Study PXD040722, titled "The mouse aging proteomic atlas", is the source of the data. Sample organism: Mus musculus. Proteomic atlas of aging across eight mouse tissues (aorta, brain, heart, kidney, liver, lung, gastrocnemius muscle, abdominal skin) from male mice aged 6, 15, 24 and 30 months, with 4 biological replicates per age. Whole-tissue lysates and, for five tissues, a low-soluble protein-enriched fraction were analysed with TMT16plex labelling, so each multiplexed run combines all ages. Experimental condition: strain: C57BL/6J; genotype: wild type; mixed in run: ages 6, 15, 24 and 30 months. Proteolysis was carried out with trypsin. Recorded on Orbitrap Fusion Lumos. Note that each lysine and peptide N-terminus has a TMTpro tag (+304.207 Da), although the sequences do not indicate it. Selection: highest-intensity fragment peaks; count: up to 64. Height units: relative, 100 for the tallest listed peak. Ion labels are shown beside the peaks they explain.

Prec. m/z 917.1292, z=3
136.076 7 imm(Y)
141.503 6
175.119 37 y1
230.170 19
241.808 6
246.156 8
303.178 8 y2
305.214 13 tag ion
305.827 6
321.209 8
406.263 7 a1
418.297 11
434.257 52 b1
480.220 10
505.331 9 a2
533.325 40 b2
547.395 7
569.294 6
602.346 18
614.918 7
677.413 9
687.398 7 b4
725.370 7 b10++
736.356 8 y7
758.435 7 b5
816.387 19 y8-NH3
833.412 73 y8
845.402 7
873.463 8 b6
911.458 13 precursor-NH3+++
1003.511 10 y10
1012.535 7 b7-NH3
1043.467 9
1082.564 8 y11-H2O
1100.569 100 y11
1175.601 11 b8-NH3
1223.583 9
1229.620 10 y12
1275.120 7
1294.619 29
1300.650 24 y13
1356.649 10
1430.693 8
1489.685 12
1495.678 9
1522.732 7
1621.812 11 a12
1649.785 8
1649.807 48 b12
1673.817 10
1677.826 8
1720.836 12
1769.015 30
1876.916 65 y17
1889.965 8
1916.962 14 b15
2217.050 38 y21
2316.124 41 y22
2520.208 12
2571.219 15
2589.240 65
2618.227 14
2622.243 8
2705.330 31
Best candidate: EVPGADRYQEAEPGIPGSTTSQR, confident, 99%
Mods: only the fixed ones
Molecular formula: C110[13C]7H186N32[15N]2O42
Backbone bonds with an ion: 13 of 22
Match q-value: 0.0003
Protein: Splicing regulator ARVCF (Arvcf, P98203)
Location: 587-609
Neutral mass: 2748.366 Da